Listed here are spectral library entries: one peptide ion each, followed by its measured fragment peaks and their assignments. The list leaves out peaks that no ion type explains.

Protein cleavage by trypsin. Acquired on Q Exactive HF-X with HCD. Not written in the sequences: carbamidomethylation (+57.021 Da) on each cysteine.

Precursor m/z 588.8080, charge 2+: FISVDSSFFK
233.168 <100%> <a2+>
120.083 <89%> <imm. F>
916.451 <81%> <y8+>
277.158 <29%> <y2-NH3+>
147.115 <19%> <y1+>
261.164 <18%> <b2+>
730.342 <17%> <y6+>
615.323 <15%> <y5+>
294.184 <11%> <y2+>
129.104 <11%> <y1-H2O+>
829.419 <10%> <y7+>
Match confidence: 0.99

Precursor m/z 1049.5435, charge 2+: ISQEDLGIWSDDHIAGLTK
1242.628 <100%> <y11+>
1412.733 <60%> <y13+>
472.283 <60%> <y5-NH3+>
1056.545 <49%> <y10+>
573.259 <43%> <b5+>
489.310 <41%> <y5+>
743.367 <35%> <b7+>
418.272 <31%> <y4+>
248.164 <28%> <y2+>
101.073 <25%> <imm. Q>
460.173 <24%> <int. SQED>
739.458 <22%> <y7+>
555.246 <22%> <b5-H2O+>
1355.718 <20%> <y12+>
373.140 <17%> <int. QED>
856.453 <17%> <b8+>
311.175 <16%> <b3-H2O+>
147.115 <16%> <y1+>
725.358 <16%> <b7-H2O+>
216.101 <15%> <int. SQ>
602.392 <15%> <y6+>
854.491 <15%> <y8+>
969.511 <15%> <y9+>
1041.035 <15%> <prec-NH3++>
458.230 <14%> <b4+>
993.492 <14%> <y18++ M+1>
345.144 <13%> <int. SQE>
258.112 <13%> <int. QE>
726.345 <13%> <b7-NH3+>
686.350 <13%> <b6+>
1641.860 <12%> <y15+ M+1>
940.969 <12%> <y17-NH3++>
286.144 <11%> <int. DLG>
129.104 <10%> <y1-H2O+>
1640.853 <10%> <y15+>
992.998 <10%> <y18++>
1040.539 <10%> <prec-H2O++>
1224.616 <10%> <y11-H2O+>
715.372 <9%> <a7+>
358.163 <9%> <int. EDL>
828.455 <9%> <a8+>
130.088 <8%> <y1-NH3+>
Match confidence: 0.99